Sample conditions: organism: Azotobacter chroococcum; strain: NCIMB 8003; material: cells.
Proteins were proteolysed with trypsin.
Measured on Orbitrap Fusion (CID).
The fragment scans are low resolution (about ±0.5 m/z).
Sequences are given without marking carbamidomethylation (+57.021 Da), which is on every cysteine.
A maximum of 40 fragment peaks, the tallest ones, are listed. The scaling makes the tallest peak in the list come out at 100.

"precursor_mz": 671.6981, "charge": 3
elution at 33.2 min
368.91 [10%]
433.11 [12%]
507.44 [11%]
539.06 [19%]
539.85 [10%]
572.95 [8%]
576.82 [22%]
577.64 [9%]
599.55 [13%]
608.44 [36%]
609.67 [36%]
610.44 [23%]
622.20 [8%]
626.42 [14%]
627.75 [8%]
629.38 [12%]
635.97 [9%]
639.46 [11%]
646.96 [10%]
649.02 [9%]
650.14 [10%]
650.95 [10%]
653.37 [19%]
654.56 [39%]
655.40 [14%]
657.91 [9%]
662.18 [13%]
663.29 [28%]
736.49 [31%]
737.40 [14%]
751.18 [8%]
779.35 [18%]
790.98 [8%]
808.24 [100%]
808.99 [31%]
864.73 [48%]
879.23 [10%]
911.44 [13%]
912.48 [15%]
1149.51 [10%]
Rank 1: GEVIGGQHEELKPQAPAPR
How sure: highly likely
Modifications: none | Chemical formula: C87H141N27O28 | Calculated mass: 2012.0439 Da | Mass error: +14.2 ppm | Precursor neutral mass: 2012.072 Da | Order not shown by the fragments: G1-V3, Q7-L11, Q14-R19
Peak identities:
mz,ion
368.91,y7^2
433.11,y8^2
576.82,y16^3
609.67,y11-18^2 or y17^3
639.46,y6
736.49,y7
737.40,y7 13C
751.18,y13^2
808.24,y15^2
864.73,y16^2 or y8
1149.51,b11